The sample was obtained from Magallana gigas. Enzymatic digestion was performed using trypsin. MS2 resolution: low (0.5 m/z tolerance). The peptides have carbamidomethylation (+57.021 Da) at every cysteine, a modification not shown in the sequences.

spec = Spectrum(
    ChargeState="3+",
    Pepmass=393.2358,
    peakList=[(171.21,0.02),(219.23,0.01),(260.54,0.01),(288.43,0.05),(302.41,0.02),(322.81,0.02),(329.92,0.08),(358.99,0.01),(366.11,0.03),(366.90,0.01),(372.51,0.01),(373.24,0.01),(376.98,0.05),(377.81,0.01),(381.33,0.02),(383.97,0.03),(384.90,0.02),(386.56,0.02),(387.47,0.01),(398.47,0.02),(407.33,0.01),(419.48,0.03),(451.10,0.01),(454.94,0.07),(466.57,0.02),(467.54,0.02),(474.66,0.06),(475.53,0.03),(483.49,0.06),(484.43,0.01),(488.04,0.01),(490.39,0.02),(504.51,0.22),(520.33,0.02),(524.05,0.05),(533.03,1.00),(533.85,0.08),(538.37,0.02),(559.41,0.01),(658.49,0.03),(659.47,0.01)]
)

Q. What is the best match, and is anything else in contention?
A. IGVLHPDVVTK
Estimated probability: 0.99

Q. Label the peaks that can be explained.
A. y_6 658.49 | y_6^2+ 329.92 | y_8^2+ 454.94 | y_9^2+ 504.51 | y_10^2+ 533.03 | y_10-H2O^2+ 524.05 | y_6 iso1 659.47

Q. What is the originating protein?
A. Phenylalanine--tRNA ligase beta subunit (CGI_10011753, K1PIB7), residues 712 to 722 (not unique: other genes encoding it, 1).

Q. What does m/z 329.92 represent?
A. The ion y_6^2+ gives the peak at m/z 329.92; it corresponds to the last 6 residues (PDVVTK), charge 2+.